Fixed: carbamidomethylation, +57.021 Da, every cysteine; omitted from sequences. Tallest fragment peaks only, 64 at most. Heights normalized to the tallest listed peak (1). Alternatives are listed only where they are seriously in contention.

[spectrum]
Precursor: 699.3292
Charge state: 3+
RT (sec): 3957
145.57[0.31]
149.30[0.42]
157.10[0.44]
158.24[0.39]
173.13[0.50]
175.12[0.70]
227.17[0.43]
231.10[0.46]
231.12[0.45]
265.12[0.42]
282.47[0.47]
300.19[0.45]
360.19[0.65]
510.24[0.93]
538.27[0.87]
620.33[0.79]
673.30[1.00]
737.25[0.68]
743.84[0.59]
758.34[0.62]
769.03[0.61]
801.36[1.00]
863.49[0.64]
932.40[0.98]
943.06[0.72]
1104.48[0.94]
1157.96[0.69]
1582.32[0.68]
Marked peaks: 175.12 (y1 +R), 510.24 (y4 +YGD), 673.30 (y5 +Y), 801.36 (y6 +Q), 932.40 (y7 +M), 1104.48 (y9 +TA), 231.10 (b2 +TE), 758.34 (y13-NH3++)
Putative peptide: TEGIYDSLLTAMQYYGDR
Chance of being right: 0.90
Runners-up: none close
Modifications: none
Formula: C92H138N22O32S
Bond coverage: 7 of 17
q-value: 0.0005
Source protein: Tetratricopeptide repeat protein (ANACAC_00119, B0M9F6)
Protein's organism: Anaerostipes caccae
Measured neutral mass: 2094.966 Da
Order taken from the database: T1-E2, G3-L9, T10-A11, Y15-D17

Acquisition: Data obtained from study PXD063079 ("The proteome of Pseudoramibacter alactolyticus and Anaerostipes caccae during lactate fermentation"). The study covers Anaerostipes caccae and Pseudoramibacter alactolyticus. Peptides were produced with trypsin as the protease. Data were collected with HCD fragmentation on Q Exactive.